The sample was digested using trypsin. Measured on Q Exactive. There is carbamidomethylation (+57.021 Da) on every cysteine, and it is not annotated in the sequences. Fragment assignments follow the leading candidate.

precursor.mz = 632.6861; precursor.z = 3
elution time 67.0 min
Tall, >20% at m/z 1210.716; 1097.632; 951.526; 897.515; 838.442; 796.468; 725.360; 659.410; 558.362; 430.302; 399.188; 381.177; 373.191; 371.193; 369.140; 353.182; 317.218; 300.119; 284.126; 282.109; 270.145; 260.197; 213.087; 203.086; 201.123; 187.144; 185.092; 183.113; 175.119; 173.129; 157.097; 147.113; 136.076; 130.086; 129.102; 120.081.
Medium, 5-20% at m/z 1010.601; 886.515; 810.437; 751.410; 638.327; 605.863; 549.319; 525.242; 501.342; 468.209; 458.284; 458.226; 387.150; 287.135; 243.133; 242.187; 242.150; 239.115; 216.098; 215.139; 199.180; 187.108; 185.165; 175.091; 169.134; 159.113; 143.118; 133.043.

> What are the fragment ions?
147.113 (y1), 260.197 (y2), 187.144 (y3++), 501.342 (y4), 558.362 (y5), 659.410 (y6), 796.468 (y7), 897.515 (y8), 1010.601 (y9), 1097.632 (y10), 549.319 (y10++), 1210.716 (y11), 605.863 (y11++), 201.123 (b2), 129.102 (y1-H2O), 130.086 (y1-NH3), 242.187 (y2-H2O), 183.113 (b2-H2O), 270.145 (b3-H2O), 173.129 (a2), 282.109 (internal-SPD-H2O), 287.135 (internal-TGQ), 300.119 (internal-SPD), 387.150 (internal-SSPD), 399.188 (internal-PDSV)

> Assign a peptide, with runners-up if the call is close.
ISSPDSVISLTHTGQIIK
Chance of being right: 99%

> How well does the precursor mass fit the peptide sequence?
That is an error of 0.0 ppm, since the calculated m/z is 632.6861.

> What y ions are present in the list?
y1, y2, y3, y4, y5, y6, y7, y8, y9, y10 and y11.

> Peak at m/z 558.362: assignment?
At m/z 558.362: y5, corresponding to the last 5 residues (GQIIK), charge 1+.